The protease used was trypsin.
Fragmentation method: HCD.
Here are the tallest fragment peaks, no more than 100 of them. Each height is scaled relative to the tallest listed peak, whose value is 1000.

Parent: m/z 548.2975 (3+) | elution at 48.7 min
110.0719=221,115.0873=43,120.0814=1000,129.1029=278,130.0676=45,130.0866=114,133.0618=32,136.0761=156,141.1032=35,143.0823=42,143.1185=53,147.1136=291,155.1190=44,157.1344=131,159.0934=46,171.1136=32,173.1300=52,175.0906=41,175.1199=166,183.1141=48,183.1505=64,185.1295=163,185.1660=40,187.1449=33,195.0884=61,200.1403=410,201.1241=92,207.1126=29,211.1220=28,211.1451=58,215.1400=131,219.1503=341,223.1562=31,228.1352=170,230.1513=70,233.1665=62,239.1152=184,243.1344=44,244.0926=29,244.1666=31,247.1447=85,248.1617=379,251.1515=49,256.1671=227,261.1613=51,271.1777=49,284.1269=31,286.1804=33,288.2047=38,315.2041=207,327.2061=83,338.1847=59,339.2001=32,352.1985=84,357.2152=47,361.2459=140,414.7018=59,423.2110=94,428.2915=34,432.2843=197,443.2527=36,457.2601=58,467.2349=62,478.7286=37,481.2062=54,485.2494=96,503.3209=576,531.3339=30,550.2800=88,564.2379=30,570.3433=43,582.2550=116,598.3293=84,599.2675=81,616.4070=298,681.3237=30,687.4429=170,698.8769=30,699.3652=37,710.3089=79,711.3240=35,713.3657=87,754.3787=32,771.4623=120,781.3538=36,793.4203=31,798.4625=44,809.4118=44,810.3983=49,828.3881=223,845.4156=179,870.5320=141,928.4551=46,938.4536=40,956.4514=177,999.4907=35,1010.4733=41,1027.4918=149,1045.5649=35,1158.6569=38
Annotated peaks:
120.0814	imm. F
503.3209	y5
248.1617	y2
219.1503	a2
616.4070	y6
147.1136	y1
129.1029	y1-H2O
256.1671	int AIA
828.3881	b7
110.0719	imm. H
432.2843	y4
239.1152	int TH
956.4514	b8
687.4429	y7
185.1295	int AI
1027.4918	b9
361.2459	y3
157.1344	int AI-CO
215.1400	int LT
130.0866	y1-NH3
485.2494	b4
201.1241	int VT
713.3657	b6
247.1447	b2
352.1985	int THI
327.2061	int AIAA
230.1513	y2-H2O
338.1847	int VTH
414.7018	b7^2
457.2601	y9-NH3^2
481.2062	int HIDD
173.1300	int VT-CO
251.1515	int HI
183.1141	int VT-H2O
357.2152	int AALT
928.4551	a8
115.0873	int AA-CO
143.0823	int AA
1010.4733	b9-NH3
478.7286	b8^2
999.4907	a9
1045.5649	y10
187.1449	int LT-CO
223.1562	int HI-CO
698.8769	y13^2
244.0926	int DQ
211.1220	int TH-CO
Sequence: FVTHIDDQAIAALTK
Confidence: 99%
Not ruled out: -
Chemical formula: C74H119N19O23
Theoretical neutral mass: 1641.8726 Da
Matched intensity: 65%
Stretches of unproven order: F1-V2, T3-H4